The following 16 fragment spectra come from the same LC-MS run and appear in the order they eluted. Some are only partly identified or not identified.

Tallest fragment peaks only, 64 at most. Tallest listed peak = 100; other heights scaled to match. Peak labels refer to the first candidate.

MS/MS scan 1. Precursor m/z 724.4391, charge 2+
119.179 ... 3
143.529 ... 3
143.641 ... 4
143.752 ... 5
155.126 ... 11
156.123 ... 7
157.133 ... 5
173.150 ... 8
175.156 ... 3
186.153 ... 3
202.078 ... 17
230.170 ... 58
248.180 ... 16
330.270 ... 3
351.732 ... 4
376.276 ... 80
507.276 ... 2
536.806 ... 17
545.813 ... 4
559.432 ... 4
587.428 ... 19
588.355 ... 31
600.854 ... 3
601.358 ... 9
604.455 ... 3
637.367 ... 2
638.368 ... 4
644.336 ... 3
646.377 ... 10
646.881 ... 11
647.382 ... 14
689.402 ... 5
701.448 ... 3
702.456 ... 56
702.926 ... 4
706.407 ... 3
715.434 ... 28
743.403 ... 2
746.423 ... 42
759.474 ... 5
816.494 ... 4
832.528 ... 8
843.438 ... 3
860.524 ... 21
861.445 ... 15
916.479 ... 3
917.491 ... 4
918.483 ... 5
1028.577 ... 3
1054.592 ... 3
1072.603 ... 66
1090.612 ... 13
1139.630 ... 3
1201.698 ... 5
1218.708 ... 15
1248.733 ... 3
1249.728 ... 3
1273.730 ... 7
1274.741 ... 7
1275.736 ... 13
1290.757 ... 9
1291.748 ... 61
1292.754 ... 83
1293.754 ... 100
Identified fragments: 376.276 y1 +K[TMT6plex] | 588.355 y3 +PD | 689.402 y4 +T | 746.423 y5 +G | 861.445 y6 +D | 587.428 b1 +[TMT6plex]-K[TMT6plex] | 702.456 b2 +D | 759.474 b3 +G | 860.524 b4 +T | 1072.603 b6 +PD | 536.806 b6 2+ | 843.438 y6-H2O | 1054.592 b6-H2O | 559.432 a1 | 832.528 a4 | 715.434 precursor-H2O 2+ | 230.170 tag ion
Candidate: [TMT6plex]-K[TMT6plex]DGTPDK[TMT6plex] 75%
Neutral mass: 1446.864 Da

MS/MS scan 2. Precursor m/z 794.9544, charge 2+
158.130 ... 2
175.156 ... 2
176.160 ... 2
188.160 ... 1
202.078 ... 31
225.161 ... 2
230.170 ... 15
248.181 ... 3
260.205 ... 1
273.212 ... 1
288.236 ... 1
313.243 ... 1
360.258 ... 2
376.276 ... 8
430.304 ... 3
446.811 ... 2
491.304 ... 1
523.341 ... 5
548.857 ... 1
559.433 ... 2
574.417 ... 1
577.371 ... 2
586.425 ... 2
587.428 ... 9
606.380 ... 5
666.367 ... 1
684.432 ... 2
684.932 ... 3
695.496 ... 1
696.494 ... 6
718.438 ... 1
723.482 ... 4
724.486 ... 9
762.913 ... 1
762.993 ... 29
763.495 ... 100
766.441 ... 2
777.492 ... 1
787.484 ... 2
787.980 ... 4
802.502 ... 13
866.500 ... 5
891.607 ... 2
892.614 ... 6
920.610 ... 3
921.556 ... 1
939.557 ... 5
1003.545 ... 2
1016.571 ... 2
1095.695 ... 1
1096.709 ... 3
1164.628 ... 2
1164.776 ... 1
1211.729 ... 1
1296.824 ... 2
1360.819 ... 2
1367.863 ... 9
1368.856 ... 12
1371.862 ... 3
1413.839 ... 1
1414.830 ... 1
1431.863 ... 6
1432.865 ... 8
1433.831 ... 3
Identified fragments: no ion series assigned
Candidate: no peptide assigned
Neutral mass: 1587.894 Da

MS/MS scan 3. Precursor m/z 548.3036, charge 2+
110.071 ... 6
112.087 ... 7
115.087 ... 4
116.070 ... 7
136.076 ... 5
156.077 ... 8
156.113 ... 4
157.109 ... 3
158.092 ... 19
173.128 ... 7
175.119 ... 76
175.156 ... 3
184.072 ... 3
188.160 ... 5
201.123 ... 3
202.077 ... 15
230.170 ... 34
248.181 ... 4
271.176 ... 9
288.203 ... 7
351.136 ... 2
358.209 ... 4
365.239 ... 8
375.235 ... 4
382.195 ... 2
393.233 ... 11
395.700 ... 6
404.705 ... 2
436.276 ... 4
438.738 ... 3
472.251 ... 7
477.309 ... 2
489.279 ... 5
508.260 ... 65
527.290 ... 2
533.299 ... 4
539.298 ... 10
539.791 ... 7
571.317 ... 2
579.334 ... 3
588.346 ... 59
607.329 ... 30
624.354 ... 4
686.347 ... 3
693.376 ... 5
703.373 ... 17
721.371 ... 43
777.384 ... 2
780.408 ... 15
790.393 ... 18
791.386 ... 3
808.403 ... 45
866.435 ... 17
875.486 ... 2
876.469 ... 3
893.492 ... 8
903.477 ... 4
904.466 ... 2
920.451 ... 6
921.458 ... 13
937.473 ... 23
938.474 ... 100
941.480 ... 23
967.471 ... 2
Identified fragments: 175.119 y1 +R | 288.203 y2 +L | 375.235 y3 +S | 489.279 y4 +N | 588.346 y5 +V | 703.373 y6 +D | 393.233 b1 +[TMT6plex]-Y | 508.260 b2 +D | 607.329 b3 +V | 721.371 b4 +N | 808.403 b5 +S | 157.109 y1-H2O | 158.092 y1-NH3 | 271.176 y2-NH3 | 358.209 y3-NH3 | 472.251 y4-NH3 | 571.317 y5-NH3 | 686.347 y6-NH3 | 790.393 b5-H2O | 903.477 b6-H2O | 904.466 b6-NH3 | 365.239 a1 | 579.334 a3 | 693.376 a4 | 780.408 a5 | 539.298 precursor-H2O 2+ | 539.791 precursor-NH3 2+ | 173.128 SL-CO internal | 201.123 SL internal | 112.087 imm(R-NH3) | 136.076 imm(Y) | 230.170 tag ion
Candidate: [TMT6plex]-YDVNSLR 50%; alternatively [TMT6plex]-YDVNSIR 50%
These differ only by I and L, which have the same mass.
Neutral mass: 1094.593 Da

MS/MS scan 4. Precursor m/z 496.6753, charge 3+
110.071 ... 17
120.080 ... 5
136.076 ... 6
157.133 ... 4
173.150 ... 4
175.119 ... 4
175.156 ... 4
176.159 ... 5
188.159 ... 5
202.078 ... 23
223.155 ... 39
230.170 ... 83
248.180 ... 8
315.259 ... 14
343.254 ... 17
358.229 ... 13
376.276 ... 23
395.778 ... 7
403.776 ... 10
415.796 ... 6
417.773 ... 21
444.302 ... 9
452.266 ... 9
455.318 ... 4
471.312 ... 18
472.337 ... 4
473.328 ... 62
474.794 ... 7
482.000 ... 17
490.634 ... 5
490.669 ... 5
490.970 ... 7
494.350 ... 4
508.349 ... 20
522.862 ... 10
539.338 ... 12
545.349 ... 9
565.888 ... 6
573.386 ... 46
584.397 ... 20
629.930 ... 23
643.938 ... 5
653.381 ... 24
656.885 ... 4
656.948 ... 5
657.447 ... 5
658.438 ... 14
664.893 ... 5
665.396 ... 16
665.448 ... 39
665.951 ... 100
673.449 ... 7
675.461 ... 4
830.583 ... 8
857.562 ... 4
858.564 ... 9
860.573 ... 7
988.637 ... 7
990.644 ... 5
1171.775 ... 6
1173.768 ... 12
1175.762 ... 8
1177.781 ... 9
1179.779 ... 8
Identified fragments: 376.276 y1 +K[TMT6plex] | 473.328 y2 +P | 522.862 y5 2+ +LK[TMT6plex]T | 573.386 y6 2+ +T | 343.254 b1 +[TMT6plex]-L | 444.302 b2 +T | 508.349 b5 2+ +LK[TMT6plex]T | 455.318 y2-H2O | 315.259 a1 | 490.669 precursor-H2O 3+ | 230.170 tag ion
Candidate: [TMT6plex]-LTLK[TMT6plex]TPK[TMT6plex] 30%; alternatively [TMT6plex]-LTLTK[TMT6plex]PK[TMT6plex] 10%
These differ by one swap of neighbours.
Neutral mass: 1487.004 Da

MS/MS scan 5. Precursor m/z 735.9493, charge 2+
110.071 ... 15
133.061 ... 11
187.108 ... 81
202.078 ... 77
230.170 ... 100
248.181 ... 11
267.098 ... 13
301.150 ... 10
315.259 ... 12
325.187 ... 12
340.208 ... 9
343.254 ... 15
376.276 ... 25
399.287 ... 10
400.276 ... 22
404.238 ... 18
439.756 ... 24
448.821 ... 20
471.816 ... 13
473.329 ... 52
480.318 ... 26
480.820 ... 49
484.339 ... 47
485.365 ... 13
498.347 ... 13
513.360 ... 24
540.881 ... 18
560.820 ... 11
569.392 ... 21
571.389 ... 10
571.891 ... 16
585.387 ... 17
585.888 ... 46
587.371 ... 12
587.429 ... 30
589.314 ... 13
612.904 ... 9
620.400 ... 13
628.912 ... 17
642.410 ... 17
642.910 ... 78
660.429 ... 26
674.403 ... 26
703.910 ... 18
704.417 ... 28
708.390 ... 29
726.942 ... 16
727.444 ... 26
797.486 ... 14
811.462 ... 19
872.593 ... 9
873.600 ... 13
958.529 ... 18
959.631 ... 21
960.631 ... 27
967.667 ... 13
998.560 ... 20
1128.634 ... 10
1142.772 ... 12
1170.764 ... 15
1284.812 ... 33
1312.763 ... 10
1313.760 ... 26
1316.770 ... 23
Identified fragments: 376.276 y1 +K[TMT6plex] | 473.329 y2 +P | 587.371 y3 +N | 674.403 y4 +S | 811.462 y5 +H | 958.529 y6 +F | 1128.634 y8 +GI | 343.254 b1 +[TMT6plex]-L | 400.276 b2 +G | 513.360 b3 +I | 660.429 b4 +F | 797.486 b5 +H | 998.560 b7 +SN | 315.259 a1 | 485.365 a3 | 726.942 precursor-H2O 2+ | 110.071 imm(H) | 230.170 tag ion | 727.444 precursor-H2O 2+ isotope
Candidate: [TMT6plex]-LGIFHSNPK[TMT6plex] 90%
Cleavages seen: 8 of 8; Neutral mass: 1469.884 Da

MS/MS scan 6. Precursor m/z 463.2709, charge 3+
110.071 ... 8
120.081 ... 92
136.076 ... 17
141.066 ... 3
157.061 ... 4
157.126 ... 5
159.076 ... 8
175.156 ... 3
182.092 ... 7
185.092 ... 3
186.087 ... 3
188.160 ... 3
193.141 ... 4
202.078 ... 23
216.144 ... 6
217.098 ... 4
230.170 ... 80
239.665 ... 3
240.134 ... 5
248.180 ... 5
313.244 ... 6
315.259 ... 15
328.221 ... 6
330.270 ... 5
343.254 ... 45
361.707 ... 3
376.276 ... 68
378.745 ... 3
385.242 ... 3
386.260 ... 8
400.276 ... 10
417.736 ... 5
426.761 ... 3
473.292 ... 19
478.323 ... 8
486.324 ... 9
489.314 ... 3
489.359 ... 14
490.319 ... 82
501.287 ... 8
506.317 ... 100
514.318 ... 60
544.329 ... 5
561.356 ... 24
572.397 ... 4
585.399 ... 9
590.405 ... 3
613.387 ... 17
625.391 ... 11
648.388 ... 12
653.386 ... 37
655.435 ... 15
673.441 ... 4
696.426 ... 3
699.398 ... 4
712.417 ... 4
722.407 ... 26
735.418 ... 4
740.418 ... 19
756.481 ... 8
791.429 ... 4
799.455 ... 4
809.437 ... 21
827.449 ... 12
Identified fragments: 376.276 y1 +K[TMT6plex] | 490.319 y2 +N | 561.356 y3 +A | 648.388 y4 +S | 735.418 y5 +S | 343.254 b1 +[TMT6plex]-I | 506.317 b2 +Y | 653.386 b3 +F | 740.418 b4 +S | 827.449 b5 +S | 473.292 y2-NH3 | 544.329 y3-NH3 | 722.407 b4-H2O | 809.437 b5-H2O | 315.259 a1 | 478.323 a2 | 625.391 a3 | 799.455 a5 | 141.066 SA-H2O internal | 159.076 SA internal | 186.087 AN internal | 120.081 imm(F) | 136.076 imm(Y) | 230.170 tag ion
Candidate: [TMT6plex]-IYFSSANK[TMT6plex] 98%
Cleavages seen: 7 of 7; Neutral mass: 1386.791 Da

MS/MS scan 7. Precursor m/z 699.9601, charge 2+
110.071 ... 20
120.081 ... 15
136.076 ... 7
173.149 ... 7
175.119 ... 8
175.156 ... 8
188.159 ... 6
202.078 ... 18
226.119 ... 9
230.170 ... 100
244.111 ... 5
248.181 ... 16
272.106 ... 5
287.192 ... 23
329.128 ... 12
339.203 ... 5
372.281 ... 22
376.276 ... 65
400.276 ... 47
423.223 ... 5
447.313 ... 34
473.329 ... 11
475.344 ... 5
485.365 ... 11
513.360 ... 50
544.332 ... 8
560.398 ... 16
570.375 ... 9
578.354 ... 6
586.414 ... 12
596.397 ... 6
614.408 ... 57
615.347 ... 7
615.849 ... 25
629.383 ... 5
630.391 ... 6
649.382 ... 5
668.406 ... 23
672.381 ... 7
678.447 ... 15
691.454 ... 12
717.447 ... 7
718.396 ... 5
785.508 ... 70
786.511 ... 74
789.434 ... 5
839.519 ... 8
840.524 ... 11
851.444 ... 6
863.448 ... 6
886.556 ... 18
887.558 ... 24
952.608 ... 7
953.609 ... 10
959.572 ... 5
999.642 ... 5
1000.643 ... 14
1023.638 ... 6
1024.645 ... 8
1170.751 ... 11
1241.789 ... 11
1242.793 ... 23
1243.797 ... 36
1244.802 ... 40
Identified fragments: 376.276 y1 +K[TMT6plex] | 447.313 y2 +A | 560.398 y3 +L | 785.508 y5 +PQ | 886.556 y6 +T | 999.642 y7 +L | 287.192 b1 +[TMT6plex]-G | 400.276 b2 +L | 513.360 b3 +L | 614.408 b4 +T | 839.519 b6 +PQ | 952.608 b7 +L | 1023.638 b8 +A | 596.397 b4-H2O | 372.281 a2 | 485.365 a3 | 586.414 a4 | 339.203 PQL internal | 230.170 tag ion
Candidate: [TMT6plex]-GLLTPQLAK[TMT6plex] 90%
Cleavages seen: 7 of 8; Neutral mass: 1397.906 Da

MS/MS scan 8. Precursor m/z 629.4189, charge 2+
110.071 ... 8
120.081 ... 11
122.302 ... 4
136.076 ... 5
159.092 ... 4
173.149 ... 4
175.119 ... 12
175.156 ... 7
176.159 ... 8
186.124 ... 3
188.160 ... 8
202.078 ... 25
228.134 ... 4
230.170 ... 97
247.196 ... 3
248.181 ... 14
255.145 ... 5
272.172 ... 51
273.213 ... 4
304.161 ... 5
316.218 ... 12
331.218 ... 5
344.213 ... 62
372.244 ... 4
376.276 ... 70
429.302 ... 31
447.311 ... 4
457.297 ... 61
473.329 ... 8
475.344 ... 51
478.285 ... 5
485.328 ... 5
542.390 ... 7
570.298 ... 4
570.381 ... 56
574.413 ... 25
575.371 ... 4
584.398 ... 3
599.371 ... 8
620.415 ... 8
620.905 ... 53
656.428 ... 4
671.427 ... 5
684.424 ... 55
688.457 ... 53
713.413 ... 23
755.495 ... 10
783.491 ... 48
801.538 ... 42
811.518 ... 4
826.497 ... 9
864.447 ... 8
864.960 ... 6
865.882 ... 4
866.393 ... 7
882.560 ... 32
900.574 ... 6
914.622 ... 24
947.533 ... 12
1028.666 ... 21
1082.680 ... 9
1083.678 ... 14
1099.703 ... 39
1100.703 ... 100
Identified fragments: 376.276 y1 +K[TMT6plex] | 475.344 y2 +V | 574.413 y3 +V | 688.457 y4 +N | 801.538 y5 +L | 914.622 y6 +L | 344.213 b1 +[TMT6plex]-N | 457.297 b2 +L | 570.381 b3 +L | 684.424 b4 +N | 783.491 b5 +V | 882.560 b6 +V | 671.427 y4-NH3 | 316.218 a1 | 429.302 a2 | 542.390 a3 | 656.428 a4 | 755.495 a5 | 620.415 precursor-H2O 2+ | 620.905 precursor-NH3 2+ | 228.134 LN internal | 230.170 tag ion
Candidate: [TMT6plex]-NLLNVVK[TMT6plex] 95%
Cleavages seen: 6 of 6; Neutral mass: 1256.823 Da

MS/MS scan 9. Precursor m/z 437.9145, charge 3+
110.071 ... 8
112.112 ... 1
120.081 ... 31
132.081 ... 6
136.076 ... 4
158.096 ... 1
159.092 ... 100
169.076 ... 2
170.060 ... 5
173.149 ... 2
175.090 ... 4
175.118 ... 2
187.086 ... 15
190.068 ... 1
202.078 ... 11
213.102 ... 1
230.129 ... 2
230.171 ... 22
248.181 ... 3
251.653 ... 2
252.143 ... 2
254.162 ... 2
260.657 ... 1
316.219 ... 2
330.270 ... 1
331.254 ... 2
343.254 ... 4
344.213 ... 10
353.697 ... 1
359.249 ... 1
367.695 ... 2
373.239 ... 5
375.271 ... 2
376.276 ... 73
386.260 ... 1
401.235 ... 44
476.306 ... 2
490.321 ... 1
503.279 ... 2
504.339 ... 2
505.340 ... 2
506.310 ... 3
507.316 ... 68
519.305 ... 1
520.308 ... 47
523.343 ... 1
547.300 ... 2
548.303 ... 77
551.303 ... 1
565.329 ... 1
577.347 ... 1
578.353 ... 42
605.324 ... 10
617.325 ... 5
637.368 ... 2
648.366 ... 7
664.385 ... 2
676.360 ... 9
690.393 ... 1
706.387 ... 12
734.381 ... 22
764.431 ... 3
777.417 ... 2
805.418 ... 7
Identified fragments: 376.276 y1 +K[TMT6plex] | 507.316 y2 +M | 254.162 y2 2+ | 578.353 y3 +A | 764.431 y4 +W | 344.213 b1 +[TMT6plex]-N | 401.235 b2 +G | 548.303 b3 +F | 734.381 b4 +W | 805.418 b5 +A | 359.249 y1-NH3 | 316.219 a1 | 373.239 a2 | 520.308 a3 | 706.387 a4 | 120.081 imm(F) | 159.092 imm(W) | 230.171 tag ion
Candidate: [TMT6plex]-NGFWAMK[TMT6plex] 90%
Cleavages seen: 6 of 6; Neutral mass: 1310.722 Da

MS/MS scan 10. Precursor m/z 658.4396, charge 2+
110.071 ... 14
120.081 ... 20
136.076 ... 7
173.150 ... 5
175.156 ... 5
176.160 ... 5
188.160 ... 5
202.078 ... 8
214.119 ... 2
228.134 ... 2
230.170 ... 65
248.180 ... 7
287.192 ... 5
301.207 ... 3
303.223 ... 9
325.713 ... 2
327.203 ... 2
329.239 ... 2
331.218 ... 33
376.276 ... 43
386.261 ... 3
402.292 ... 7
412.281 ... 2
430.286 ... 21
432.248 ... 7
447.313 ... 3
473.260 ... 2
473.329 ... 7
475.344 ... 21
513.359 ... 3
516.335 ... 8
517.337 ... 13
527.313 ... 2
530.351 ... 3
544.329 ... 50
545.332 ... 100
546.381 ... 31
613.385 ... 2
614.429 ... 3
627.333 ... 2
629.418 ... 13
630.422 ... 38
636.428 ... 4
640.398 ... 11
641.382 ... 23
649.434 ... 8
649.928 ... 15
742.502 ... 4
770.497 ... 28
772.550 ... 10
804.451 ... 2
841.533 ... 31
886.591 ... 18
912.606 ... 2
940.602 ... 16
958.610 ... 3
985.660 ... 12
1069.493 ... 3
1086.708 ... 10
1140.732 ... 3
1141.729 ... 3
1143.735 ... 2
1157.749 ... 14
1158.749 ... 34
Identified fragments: 376.276 y1 +K[TMT6plex] | 475.344 y2 +V | 546.381 y3 +A | 772.550 y5 +LL | 886.591 y6 +N | 985.660 y7 +V | 331.218 b1 +[TMT6plex]-T | 430.286 b2 +V | 544.329 b3 +N | 770.497 b5 +LL | 841.533 b6 +A | 940.602 b7 +V | 303.223 a1 | 402.292 a2 | 516.335 a3 | 742.502 a5 | 912.606 a7 | 649.434 precursor-H2O 2+ | 649.928 precursor-NH3 2+ | 214.119 VN internal | 228.134 NL internal | 327.203 VNL internal | 230.170 tag ion
Candidate: [TMT6plex]-TVNLLAVK[TMT6plex] 80%
Neutral mass: 1314.865 Da

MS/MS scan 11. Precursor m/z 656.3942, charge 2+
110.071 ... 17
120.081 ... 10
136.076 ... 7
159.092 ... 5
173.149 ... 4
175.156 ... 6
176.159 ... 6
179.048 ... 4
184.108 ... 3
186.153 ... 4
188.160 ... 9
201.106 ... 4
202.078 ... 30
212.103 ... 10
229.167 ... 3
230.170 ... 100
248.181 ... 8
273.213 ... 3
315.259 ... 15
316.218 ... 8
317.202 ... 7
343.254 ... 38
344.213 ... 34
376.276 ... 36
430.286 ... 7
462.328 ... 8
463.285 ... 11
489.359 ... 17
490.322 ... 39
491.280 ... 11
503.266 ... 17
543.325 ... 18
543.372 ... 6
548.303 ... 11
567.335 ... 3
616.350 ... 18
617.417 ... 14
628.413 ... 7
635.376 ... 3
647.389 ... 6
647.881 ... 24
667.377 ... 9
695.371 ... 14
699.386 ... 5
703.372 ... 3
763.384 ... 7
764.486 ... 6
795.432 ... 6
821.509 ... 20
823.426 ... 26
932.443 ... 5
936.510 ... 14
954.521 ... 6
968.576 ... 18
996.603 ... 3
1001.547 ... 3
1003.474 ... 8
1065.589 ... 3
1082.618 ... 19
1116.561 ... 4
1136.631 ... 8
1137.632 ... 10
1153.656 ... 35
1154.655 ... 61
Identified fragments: 376.276 y1 +K[TMT6plex] | 489.359 y2 +L | 617.417 y3 +Q | 764.486 y4 +F | 821.509 y5 +G | 968.576 y6 +F | 344.213 b1 +[TMT6plex]-N | 491.280 b2 +F | 548.303 b3 +G | 695.371 b4 +F | 823.426 b5 +Q | 936.510 b6 +L | 316.218 a1 | 463.285 a2 | 667.377 a4 | 795.432 a5 | 647.389 precursor-H2O 2+ | 647.881 precursor-NH3 2+ | 120.081 imm(F) | 230.170 tag ion
Candidate: [TMT6plex]-NFGFQLK[TMT6plex] 90%
Cleavages seen: 6 of 6; Neutral mass: 1310.774 Da

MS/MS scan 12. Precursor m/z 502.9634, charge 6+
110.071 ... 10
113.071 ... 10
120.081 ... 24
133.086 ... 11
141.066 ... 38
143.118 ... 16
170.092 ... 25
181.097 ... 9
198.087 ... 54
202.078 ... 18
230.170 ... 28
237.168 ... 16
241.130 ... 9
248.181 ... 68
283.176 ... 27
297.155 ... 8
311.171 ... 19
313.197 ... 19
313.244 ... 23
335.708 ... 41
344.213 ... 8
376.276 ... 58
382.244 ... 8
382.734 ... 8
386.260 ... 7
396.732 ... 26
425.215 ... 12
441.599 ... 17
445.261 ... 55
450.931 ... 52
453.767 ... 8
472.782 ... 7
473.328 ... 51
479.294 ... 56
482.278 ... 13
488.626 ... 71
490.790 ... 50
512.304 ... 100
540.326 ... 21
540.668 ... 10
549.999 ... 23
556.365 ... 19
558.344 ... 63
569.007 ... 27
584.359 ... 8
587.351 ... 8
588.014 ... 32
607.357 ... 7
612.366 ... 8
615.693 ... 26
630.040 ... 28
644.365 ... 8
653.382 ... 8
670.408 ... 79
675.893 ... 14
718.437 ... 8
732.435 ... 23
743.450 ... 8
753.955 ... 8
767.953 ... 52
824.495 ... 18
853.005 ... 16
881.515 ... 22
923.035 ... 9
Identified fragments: no ion series assigned
Candidate: no confident match
Neutral mass: 3011.737 Da

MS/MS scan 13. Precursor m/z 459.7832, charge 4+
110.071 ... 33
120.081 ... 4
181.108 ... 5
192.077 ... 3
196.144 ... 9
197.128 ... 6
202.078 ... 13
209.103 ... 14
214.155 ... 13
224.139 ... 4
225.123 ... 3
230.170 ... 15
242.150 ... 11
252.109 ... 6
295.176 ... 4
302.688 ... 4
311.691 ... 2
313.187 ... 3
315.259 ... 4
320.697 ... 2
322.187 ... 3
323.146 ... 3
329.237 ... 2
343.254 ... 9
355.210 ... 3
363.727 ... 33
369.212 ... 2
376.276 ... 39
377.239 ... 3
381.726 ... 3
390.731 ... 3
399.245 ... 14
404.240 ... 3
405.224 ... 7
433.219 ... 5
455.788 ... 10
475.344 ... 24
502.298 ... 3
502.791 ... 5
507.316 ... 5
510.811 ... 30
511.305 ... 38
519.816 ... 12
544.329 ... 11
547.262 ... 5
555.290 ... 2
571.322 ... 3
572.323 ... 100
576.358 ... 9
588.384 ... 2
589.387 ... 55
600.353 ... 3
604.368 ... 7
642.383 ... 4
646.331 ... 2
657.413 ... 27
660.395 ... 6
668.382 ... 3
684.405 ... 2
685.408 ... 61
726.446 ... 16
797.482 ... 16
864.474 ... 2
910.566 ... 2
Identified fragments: 376.276 y1 +K[TMT6plex] | 475.344 y2 +V | 589.387 y3 +N | 726.446 y4 +H | 363.727 y4 2+ | 797.482 y5 +A | 399.245 y5 2+ | 910.566 y6 +I | 455.788 y6 2+ | 519.816 y7 2+ +Q | 576.358 y8 2+ +I | 343.254 b1 +[TMT6plex]-I | 572.323 b3 +DN | 685.408 b4 +L | 355.210 y4-NH3 2+ | 390.731 y5-NH3 2+ | 511.305 y7-NH3 2+ | 668.382 b4-NH3 | 315.259 a1 | 544.329 a3 | 657.413 a4 | 181.108 AH-CO internal | 209.103 AH internal | 214.155 IQ-CO internal | 242.150 IQ internal | 252.109 HN internal | 313.187 QIA internal | 322.187 IAH internal | 323.146 AHN internal | 110.071 imm(H) | 230.170 tag ion
Candidate: [TMT6plex]-IDNLIQIAHNVK[TMT6plex] 99%
Cleavages seen: 10 of 11; Neutral mass: 1835.104 Da

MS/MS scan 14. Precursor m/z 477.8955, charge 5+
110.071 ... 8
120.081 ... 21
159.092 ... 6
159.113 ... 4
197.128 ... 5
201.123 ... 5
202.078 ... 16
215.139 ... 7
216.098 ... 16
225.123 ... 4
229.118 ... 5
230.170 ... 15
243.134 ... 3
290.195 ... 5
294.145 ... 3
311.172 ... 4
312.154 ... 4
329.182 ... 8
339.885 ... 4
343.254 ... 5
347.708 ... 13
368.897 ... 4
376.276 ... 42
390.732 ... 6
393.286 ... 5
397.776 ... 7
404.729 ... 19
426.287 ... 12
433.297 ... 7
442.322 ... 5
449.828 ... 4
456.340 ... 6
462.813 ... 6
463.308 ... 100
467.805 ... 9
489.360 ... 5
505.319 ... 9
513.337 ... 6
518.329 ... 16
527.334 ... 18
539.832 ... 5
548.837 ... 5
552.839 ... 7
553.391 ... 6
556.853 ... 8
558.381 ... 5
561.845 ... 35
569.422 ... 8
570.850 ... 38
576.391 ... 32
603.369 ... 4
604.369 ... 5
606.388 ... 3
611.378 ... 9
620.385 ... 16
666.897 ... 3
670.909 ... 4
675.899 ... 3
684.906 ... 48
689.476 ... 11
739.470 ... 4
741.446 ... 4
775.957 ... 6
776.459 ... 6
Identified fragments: 376.276 y1 +K[TMT6plex] | 463.308 y2 +S | 576.391 y3 +L | 689.476 y4 +L | 666.897 y10 2+ | 397.776 b5 2+ | 426.287 b6 2+ +G | 527.334 b8 2+ +TT | 570.850 b9 2+ +S | 620.385 b10 2+ +V | 684.906 b11 2+ +E | 741.446 b12 2+ +I | 558.381 y3-H2O | 467.805 b7-H2O 2+ | 518.329 b8-H2O 2+ | 561.845 b9-H2O 2+ | 611.378 b10-H2O 2+ | 675.899 b11-H2O 2+ | 775.957 b13-H2O 2+ | 197.128 PV internal | 201.123 IS internal | 215.139 EI-CO internal | 216.098 SQ internal | 225.123 EI-H2O internal | 229.118 VE internal | 243.134 EI internal | 311.172 ISQ-H2O internal | 329.182 ISQ internal | 230.170 tag ion | 776.459 b13-H2O 2+ isotope
Candidate: [TMT6plex]-RPVLVGTTSVEISQLLSK[TMT6plex] 99%
Cleavages seen: 11 of 17; Neutral mass: 2384.441 Da

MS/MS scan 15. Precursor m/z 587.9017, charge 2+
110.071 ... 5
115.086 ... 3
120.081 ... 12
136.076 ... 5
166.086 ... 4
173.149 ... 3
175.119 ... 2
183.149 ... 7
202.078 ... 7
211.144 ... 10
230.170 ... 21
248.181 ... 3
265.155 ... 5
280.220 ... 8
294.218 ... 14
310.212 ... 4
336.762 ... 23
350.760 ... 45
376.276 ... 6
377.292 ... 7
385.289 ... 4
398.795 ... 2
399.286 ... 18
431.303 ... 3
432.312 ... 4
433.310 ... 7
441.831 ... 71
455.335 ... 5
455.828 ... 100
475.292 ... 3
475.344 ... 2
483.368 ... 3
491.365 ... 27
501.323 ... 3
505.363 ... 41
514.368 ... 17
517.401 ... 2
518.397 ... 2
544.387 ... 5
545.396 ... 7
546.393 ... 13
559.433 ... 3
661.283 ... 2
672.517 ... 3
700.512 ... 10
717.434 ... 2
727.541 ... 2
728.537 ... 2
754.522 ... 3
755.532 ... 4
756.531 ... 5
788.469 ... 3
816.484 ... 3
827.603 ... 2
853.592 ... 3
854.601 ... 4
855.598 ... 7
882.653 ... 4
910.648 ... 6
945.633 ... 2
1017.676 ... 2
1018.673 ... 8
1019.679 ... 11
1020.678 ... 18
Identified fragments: no ion series assigned
Candidate: unknown
Neutral mass: 1173.789 Da

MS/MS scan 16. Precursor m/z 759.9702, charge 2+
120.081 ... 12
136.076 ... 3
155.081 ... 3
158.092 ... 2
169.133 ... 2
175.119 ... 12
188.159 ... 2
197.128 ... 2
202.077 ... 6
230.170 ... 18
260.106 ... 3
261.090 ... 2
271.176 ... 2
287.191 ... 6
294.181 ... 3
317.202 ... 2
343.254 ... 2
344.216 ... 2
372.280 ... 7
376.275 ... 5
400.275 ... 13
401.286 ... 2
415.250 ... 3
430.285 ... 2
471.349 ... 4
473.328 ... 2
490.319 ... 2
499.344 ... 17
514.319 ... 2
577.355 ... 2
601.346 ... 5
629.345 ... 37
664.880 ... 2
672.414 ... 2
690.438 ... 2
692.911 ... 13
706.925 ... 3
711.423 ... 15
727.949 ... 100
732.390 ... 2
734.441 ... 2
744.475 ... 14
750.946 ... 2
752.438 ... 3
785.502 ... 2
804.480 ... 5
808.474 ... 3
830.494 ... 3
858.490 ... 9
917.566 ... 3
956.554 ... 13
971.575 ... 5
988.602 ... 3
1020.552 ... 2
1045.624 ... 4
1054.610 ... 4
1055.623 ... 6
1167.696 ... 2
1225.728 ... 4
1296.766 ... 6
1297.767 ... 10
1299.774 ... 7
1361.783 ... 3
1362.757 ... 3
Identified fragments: 376.275 y1 +K[TMT6plex] | 490.319 y2 +N | 734.441 y4 +LM | 317.202 b1 +[TMT6plex]-S | 430.285 b2 +I | 672.414 b4 +IE | 785.502 b5 +I | 830.494 y5-NH3 | 230.170 tag ion
Candidate: [TMT6plex]-SIIEILMNK[TMT6plex] 80%
Neutral mass: 1517.926 Da

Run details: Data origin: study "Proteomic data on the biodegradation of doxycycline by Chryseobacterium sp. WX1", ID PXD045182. This one is from Chryseobacterium sp. P567. Experimental condition: strain: WX1; material: cells; time: 24 h; medium: doxycycline degradation medium. Protease used: trypsin. The peptide ions were fragmented by HCD; the mass spectrometer was Orbitrap Exploris 480.